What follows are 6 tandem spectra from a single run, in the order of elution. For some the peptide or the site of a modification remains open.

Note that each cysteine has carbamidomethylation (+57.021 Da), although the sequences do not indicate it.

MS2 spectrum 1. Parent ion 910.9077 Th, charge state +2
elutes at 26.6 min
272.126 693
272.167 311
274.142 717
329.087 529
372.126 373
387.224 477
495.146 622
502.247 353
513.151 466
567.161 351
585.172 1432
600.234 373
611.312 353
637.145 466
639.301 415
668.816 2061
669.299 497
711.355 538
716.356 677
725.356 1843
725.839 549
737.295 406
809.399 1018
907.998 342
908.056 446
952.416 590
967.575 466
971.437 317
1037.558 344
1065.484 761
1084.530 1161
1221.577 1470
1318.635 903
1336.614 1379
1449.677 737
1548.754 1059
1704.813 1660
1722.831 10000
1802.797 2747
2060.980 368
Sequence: EAALGEDRELHDIVS[Phospho]S
Estimated confidence: moderate
Also possible: EAALGEDRELHDIVSS[Phospho] [very low]
These differ only in where the modification sits.
Assigned peaks under the best match:
ion	m/z
b3	272.126
y3-98	274.142
y4-98	387.224
y5-98	502.247
y5	600.234
y6-98	639.301
b12^2+	668.816
b13-18^2+	716.356
b13^2+	725.356
y6	737.295
b15-98^2+	809.399
b9	971.437
y9-98	1037.558
b10	1084.530
b11	1221.577
b12	1336.614
b13	1449.677
b14	1548.754

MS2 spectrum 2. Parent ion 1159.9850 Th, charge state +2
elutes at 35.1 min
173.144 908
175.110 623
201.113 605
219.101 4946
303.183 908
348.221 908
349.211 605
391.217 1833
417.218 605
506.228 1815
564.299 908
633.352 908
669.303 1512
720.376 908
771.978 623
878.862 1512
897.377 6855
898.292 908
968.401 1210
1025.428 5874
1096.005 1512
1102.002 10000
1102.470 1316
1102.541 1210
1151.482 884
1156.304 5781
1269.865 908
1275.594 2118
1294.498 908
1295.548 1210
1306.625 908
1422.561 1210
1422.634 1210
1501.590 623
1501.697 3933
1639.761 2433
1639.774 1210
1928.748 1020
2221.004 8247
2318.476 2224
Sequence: TVFSESS[Phospho]PELHGAPMYDSER
Estimated confidence: very low
Also possible: TVFS[Phospho]ESSPELHGAPMYDSER [very low]; T[Phospho]VFSESSPELHGAPMYDSER [very low]; TVFSES[Phospho]SPELHGAPMYDSER [very low]
These differ only in where the modification sits.
Assigned peaks under the best match:
ion	m/z
b4-18	417.218
y4	506.228
y7	897.377
y8	968.401
y9	1025.428
parent-17^2+	1151.482
y11	1275.594
y13	1501.697
b17	1928.748

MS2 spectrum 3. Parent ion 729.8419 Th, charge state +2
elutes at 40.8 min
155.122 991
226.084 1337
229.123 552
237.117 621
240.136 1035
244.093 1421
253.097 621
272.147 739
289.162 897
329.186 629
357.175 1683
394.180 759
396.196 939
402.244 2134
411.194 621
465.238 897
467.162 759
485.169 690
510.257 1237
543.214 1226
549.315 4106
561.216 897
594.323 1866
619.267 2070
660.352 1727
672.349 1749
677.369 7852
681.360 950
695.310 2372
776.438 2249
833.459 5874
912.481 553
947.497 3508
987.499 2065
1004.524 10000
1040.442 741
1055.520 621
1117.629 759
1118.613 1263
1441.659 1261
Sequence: SS[Phospho]SIGNGVQFLNR
Estimated confidence: low
Also possible: SSS[Phospho]IGNGVQFLNR [very low]; S[Phospho]SSIGNGVQFLNR [very low]
These differ only in where the modification sits.
Assigned peaks under the best match:
ion	m/z
b3-98	244.093
y2	289.162
b4-98	357.175
y3	402.244
y4	549.315
y5-17	660.352
y5	677.369
y6	776.438
y7	833.459
y8	947.497
y9-17	987.499
y9	1004.524

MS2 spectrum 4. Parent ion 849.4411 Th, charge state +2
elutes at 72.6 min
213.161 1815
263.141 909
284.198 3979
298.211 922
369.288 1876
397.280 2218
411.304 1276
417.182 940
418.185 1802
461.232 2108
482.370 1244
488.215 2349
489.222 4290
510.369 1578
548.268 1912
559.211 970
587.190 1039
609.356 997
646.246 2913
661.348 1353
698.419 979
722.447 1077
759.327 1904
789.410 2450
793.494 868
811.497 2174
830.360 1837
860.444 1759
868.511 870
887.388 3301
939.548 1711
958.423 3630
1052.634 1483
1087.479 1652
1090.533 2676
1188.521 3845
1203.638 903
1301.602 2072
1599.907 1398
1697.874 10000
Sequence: LVALLTEAGAISGSTS[Phospho]K
Estimated confidence: low
Also possible: LVALLTEAGAISGS[Phospho]TSK [very low]; LVALLTEAGAISGST[Phospho]SK [very low]
These differ only in where the modification sits.
Assigned peaks under the best match:
ion	m/z
b2	213.161
b3	284.198
ALL internal	298.211
a4	369.288
b4	397.280
y5-98	461.232
a5	482.370
b5	510.369
y6-98	548.268
y5	559.211
y6	646.246
y7-98	661.348
b7-18	722.447
y7	759.327
y9-98	789.410
b8-18	793.494
b8	811.497
y8	830.360
y10-98	860.444
b9	868.511
y9	887.388
b10	939.548
y10	958.423
b11	1052.634
y11	1087.479
y12-98	1090.533
y12	1188.521
y13-98	1203.638
y13	1301.602
parent	1697.874

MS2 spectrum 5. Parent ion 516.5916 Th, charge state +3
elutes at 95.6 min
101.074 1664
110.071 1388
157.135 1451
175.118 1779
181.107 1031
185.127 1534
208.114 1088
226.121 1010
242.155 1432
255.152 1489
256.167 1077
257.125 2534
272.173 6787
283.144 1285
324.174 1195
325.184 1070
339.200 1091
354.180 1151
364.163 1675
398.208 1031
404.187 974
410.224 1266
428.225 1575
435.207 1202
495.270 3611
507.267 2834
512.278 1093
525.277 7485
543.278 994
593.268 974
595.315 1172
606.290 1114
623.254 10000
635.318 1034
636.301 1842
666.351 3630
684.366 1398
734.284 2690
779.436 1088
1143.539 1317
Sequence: LAAGQAATIQPSS[Phospho]PR
Estimated confidence: high
Also possible: LAAGQAATIQPS[Phospho]SPR [very low]
These differ only in where the modification sits.
Bond coverage: 7 of 14
Order taken from the database: L1-A2, G4-A6, A7-T8, I9-Q10, P11-S13
Assigned peaks under the best match:
ion	m/z
a2	157.135
y1	175.118
b2	185.127
b3	256.167
AGQ internal	257.125
y2	272.173
IQP internal	339.200
y4-98	428.225
b6	512.278
y5-98	525.277
y5	623.254
b8-18	666.351
b8	684.366
y6-17	734.284
b9-18	779.436

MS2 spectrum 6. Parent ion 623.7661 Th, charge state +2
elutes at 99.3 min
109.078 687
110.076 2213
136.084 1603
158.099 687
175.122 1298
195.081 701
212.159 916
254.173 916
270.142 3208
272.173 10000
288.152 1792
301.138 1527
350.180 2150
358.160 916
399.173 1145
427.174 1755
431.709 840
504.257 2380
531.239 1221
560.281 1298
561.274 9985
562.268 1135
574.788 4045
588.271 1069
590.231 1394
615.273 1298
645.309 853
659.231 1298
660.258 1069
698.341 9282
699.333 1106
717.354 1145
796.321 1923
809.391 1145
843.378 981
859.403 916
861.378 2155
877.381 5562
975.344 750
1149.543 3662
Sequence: SSLYHGYS[Phospho]PR
Estimated confidence: very high
Bond coverage: 6 of 9
Order taken from the database: S1-L3, Y7-S8
Assigned peaks:
ion	m/z
y1	175.122
b3-18	270.142
y2	272.173
b3	288.152
y4-98	504.257
y5-98	561.274
parent-98^2+	574.788
b5	588.271
b6	645.309
y6-98	698.341
y6	796.321
b8-98	877.381
b8	975.344

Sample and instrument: The study asks how abscisic acid signalling through protein phosphorylation changes during after-ripening, when barley seed dormancy is lost. Phosphoproteomes of embryos from barley grains were compared. Sample details: organism: Hordeum vulgare; material: seed embryo; extract: phosphopeptide enrichment (HAMMOC). The digest was prepared with trypsin. The peptides were measured on TripleTOF 5600.